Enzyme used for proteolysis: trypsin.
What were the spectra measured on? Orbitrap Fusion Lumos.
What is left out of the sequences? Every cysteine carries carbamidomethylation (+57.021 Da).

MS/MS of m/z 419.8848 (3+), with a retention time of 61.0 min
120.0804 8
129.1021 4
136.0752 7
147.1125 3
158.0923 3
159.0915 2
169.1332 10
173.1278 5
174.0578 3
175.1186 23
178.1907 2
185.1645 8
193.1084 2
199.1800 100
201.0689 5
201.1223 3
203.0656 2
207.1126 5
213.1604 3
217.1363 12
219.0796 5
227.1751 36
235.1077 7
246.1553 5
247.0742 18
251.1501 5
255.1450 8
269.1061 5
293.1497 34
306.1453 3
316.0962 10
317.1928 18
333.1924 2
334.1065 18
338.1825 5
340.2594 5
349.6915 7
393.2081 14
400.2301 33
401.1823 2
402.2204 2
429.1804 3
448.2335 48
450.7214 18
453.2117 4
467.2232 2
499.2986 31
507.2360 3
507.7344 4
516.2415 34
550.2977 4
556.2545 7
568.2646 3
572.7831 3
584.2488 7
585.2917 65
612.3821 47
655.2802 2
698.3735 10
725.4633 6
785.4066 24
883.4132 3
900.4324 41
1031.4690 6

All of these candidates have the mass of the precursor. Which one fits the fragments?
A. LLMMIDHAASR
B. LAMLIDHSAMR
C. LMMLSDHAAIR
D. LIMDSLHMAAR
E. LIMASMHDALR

D

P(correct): 0.99
Identified fragments: 175.12 [y1], 246.16 [y2], 317.19 [y3], 448.23 [y4], 585.29 [y5], 293.15 [y5^2], 698.37 [y6], 349.69 [y6^2], 785.41 [y7], 393.21 [y7^2], 900.43 [y8], 450.72 [y8^2], 1031.47 [y9], 516.24 [y9^2], 572.78 [y10^2], 227.18 [b2], 158.09 [y1-NH3], 568.26 [y5-NH3], 883.41 [y8-NH3], 507.24 [y9-H2O^2], 199.18 [a2], 173.13 [int. SL-CO], 201.12 [int. SL], 203.07 [int. DS], 219.08 [int. MD-CO], 247.07 [int. MD], 251.15 [int. LH], 269.11 [int. HM], 316.10 [int. MDS-H2O], 334.11 [int. MDS], 338.18 [int. SLH], 453.21 [int. DSLH]
Likely also present: LLLVGAPR (2+), giving 340.26 [b3], 400.23 [y4], 499.30 [y5], 612.38 [y6], 725.46 [y7]